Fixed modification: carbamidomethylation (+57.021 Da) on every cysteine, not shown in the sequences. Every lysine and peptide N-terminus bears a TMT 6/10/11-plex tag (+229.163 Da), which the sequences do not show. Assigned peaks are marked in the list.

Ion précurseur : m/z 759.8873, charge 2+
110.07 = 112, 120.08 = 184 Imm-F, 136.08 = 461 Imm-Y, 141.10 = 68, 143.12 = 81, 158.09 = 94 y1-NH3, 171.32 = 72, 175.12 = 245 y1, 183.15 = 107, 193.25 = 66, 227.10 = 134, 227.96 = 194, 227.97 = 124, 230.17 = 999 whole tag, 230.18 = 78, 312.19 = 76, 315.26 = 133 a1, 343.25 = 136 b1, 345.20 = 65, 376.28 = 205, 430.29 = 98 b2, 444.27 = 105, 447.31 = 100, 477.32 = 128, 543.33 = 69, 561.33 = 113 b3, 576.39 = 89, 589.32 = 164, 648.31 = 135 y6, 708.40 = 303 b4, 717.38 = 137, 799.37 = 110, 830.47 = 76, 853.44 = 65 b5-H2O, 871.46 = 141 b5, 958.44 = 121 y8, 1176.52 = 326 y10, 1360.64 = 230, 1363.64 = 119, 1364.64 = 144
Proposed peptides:
1. LSMFYPMSTGR - 99%
Modifications: only the fixed ones; Cleavages seen: 6 of 10; Neutral mass: 1517.760 Da; Order taken from the database: P6-G10

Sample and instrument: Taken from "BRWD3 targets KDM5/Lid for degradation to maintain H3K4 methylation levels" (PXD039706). The sample under study is from Drosophila melanogaster. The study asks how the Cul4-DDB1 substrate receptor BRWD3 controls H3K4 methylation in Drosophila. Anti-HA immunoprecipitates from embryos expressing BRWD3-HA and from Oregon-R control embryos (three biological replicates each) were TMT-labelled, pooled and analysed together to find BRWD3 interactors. Sample conditions: material: embryos; time: 18-24 h after egg laying; extract: anti-HA immunoprecipitation; mixed conditions: BRWD3-HA IP and Oregon-R control IP, 3 replicates each. Protein digestion was performed with trypsin. How were the spectra acquired? On Orbitrap Fusion, using HCD.